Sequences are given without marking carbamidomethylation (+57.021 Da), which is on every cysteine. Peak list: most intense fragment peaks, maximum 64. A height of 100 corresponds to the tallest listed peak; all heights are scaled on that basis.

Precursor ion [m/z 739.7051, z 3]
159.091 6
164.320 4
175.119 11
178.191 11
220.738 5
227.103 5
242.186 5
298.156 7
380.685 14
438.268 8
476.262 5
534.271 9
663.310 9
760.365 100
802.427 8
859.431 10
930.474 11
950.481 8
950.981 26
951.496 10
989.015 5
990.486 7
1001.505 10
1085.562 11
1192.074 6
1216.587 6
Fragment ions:
mz,ion
175.12,y1 +R
534.27,y4 +IMD
663.31,y5 +E
760.37,y6 +P
380.69,y6²⁺
859.43,y7 +V
930.47,y8 +A
1001.51,y9 +A
1085.56,b10
1216.59,b11 +M
227.10,int PE
242.19,int LK
Candidate: GDCTVLKPTLMAAVPEIMDR
How sure: 90%
Runners-up: none
Molecular formula: C94H161N25O30S3
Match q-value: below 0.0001
Observed mass: 2216.093 Da

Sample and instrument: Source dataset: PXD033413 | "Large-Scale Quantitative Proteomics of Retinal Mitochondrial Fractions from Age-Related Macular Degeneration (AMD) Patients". The sample analysed here came from Homo sapiens. The peptides result from digestion with trypsin. MS used: Orbitrap Fusion Lumos.